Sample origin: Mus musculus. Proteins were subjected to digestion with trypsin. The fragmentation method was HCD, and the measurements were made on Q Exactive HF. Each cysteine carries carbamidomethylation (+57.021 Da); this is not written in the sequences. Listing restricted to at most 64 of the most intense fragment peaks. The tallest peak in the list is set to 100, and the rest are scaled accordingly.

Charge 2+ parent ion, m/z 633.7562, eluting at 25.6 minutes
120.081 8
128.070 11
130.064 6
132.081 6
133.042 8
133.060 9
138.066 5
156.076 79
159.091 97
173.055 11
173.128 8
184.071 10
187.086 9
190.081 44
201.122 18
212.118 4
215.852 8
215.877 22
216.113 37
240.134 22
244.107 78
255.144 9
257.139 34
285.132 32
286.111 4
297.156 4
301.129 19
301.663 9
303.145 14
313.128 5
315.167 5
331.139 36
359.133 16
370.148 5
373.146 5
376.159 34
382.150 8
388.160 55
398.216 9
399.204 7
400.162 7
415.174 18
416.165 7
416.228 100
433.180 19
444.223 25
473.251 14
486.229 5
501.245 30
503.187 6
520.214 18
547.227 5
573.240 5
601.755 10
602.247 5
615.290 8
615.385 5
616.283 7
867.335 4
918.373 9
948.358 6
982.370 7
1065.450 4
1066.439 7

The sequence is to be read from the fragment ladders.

With m/z 633.7562 and charge 2+, the precursor has a neutral mass of 1265.498 Da.

y-ion series, C-terminus onward, starting at 19.018 (water plus a proton):
y1 156.076: +137.058 = H
y2 255.144: +99.068 = V
y3 415.174: +160.030 = C(+57.02)
y5 573.240: +158.066 = a mass that would fit A + S, or G + T
y7 867.335: +294.095 = a mass that would fit F + M(+15.99), or M + Y
y8 982.370: +115.035 = D
Last y ion to MH+: 284.14 = a mass that would fit F + H

Beginning at a proton (1.007), read the b ions from the N-terminus:
b2 285.132: +284.125 = a mass that would fit F + H
b3 400.162: +115.030 = D
b4 547.227: +147.065 = F

Between the cleavages of b 547.227 and y 573.240, by the precursor mass: 147.05 = M(+15.99)

Reading, N- to C-terminus: {284.125}DFM[+15.9949]{158.066}CVH (unresolved stretches are given as masses).

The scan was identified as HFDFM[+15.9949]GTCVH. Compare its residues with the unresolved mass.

The gap of 284.125 is HF, calculated 284.127.
The gap of 158.066 is GT, calculated 158.069.
Its calculated mass is 1265.496 Da, and the precursor gives 1265.498.

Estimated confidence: 99%
Fragment annotation: y1 = 156.076; y2 = 255.144; y3 = 415.174; y5 = 573.240; y7 = 867.335; y8 = 982.370; b2 = 285.132; b3 = 400.162; b4 = 547.227; y1-H2O = 138.066; y8-CH4SO = 918.373; b3-H2O = 382.150; b8-CH4SO = 948.358; a2 = 257.139; precursor-CH4SO²⁺ = 601.755; immonium F = 120.081; immonium C(cam) = 133.042